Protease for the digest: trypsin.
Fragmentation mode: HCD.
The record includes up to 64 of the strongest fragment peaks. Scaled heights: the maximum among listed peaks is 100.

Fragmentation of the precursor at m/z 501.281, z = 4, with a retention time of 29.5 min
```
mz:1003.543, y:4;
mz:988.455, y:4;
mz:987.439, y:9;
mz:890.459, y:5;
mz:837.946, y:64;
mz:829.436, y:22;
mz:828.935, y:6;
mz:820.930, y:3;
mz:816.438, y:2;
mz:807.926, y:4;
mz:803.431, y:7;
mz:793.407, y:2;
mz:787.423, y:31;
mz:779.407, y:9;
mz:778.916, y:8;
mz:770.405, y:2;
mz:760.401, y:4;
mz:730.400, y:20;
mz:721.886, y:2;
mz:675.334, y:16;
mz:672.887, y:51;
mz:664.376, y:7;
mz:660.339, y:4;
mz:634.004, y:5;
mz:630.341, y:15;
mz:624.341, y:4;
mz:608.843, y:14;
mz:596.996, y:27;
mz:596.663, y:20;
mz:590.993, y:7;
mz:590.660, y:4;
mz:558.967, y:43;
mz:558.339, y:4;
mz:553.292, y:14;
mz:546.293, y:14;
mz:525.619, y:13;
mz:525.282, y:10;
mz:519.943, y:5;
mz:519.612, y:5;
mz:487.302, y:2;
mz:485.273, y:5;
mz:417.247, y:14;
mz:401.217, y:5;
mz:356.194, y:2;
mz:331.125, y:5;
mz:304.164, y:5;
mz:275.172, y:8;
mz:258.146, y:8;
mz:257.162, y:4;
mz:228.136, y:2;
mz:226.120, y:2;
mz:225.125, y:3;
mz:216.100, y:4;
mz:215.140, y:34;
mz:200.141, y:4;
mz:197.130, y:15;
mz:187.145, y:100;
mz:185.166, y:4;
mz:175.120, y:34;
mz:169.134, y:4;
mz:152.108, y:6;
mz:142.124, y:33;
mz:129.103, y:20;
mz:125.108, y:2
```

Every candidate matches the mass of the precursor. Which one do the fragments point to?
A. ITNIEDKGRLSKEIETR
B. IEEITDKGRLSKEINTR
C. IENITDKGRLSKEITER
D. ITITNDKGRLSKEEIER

Final answer: D, ITITNDKGRLSKEEIER.

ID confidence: 0.99
Annotated peaks: {"187.145": "a2", "837.946": "y14++", "672.887": "y11++", "558.967": "y14+++", "175.120": "y1", "215.140": "b2", "787.423": "y13++", "596.996": "y15+++ isotope", "829.436": "y14-NH3++", "730.400": "y12++", "596.663": "y15+++", "675.334": "y5", "630.341": "y16+++", "197.130": "b2-H2O", "608.843": "y10++", "546.293": "y4", "417.247": "y3", "525.619": "y13+++ isotope", "525.282": "y13+++", "258.146": "internal-KE", "778.916": "y13-NH3++", "803.431": "y6", "828.935": "y14-H2O++", "304.164": "y2", "331.125": "internal-TND", "890.459": "y7", "216.100": "internal-TN", "1003.543": "y8", "721.886": "y12-NH3++"}